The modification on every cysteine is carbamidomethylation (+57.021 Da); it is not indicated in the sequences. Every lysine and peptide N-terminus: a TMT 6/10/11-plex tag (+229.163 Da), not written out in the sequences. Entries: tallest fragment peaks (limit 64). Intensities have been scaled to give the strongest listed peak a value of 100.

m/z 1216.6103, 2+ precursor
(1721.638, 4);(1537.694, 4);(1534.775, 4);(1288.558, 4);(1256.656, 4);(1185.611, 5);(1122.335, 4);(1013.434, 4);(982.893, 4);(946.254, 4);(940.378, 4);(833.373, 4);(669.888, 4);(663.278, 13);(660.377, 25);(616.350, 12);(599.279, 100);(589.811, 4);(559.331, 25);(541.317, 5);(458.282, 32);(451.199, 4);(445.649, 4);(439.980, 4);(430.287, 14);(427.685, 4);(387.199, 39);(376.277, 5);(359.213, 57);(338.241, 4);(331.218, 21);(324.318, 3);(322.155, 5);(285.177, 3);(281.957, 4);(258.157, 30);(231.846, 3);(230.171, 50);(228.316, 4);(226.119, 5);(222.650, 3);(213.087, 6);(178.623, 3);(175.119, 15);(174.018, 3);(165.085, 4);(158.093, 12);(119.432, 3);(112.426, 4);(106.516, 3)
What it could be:
- EVTTPQELEALITDPDEM[+15.9949]R (prob. 99%)
PTMs: oxidation on M18
Explained intensity: 78%
Bonds covered: 9 of 18
Observed mass: 2431.206 Da
Explained peaks:
158.093	y1-NH3
175.119	y1
213.087	internal DP
226.119	internal PQ
230.171	intact tag
258.157	y2-CH4SO
322.155	y2
331.218	a1
359.213	b1
387.199	y3-CH4SO
430.287	a2
451.199	y3
458.282	b2
541.317	b3-H2O
559.331	b3
599.279	y5-CH4SO
660.377	b4
663.278	y5
1256.656	b9

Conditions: Taxonomy: Mus musculus. Conditions of this sample: strain: C57BL/6 background; material: tibialis anterior muscle; health: mixed: healthy and Duchenne muscular dystrophy models; time: 80 weeks of age; multiplexed genotypes: wild type, mdx, mdx52 (3 mice each); fraction: IEF fraction 02. Proteins were digested with trypsin. Instrument: Q Exactive (fragmentation by HCD).